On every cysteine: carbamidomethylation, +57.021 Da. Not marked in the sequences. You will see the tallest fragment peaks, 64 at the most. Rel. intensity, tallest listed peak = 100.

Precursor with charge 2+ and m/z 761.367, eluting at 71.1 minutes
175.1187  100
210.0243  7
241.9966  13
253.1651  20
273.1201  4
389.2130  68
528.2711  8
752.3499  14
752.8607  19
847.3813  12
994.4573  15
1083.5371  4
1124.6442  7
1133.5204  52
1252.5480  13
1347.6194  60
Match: LREEFSQQDVDR
Match confidence: fairly high, 90%
Modified residues: none
Chemical formula: C63H100N20O24
Theoretical neutral mass: 1520.7219 Da
Matched intensity: 93%
Bonds covered: 5 of 11
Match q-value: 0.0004
Protein match: Chromosome partitioning protein ParA (PP_0693, Q88Q05)
Position in protein: 405-416
Organism: Pseudomonas putida
Residues the ladder does not order: L1-R2, S6-D9, V10-D11
Identified fragments:
ion	m/z
y1	175.1187
y3	389.2130
y7	847.3813
y8	994.4573
y10	1252.5480
b4	528.2711
b9	1133.5204
b11	1347.6194
y2-NH3	273.1201
b2-NH3	253.1651
precursor-H2O(2+)	752.3499
precursor-NH3(2+)	752.8607

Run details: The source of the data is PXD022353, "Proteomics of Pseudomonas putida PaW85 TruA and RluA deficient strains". Source species: Pseudomonas putida KT2440. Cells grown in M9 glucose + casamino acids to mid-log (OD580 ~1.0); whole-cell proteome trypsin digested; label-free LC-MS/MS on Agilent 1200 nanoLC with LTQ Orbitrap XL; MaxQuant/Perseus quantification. Sample details: strain: PaW85 (KT2440 isogenic); material: whole cells; genotype: truA deletion; medium: M9 glucose + casamino acids; time: mid-log phase. Enzymatic digestion was performed using trypsin. The measurements were made on LTQ Orbitrap XL.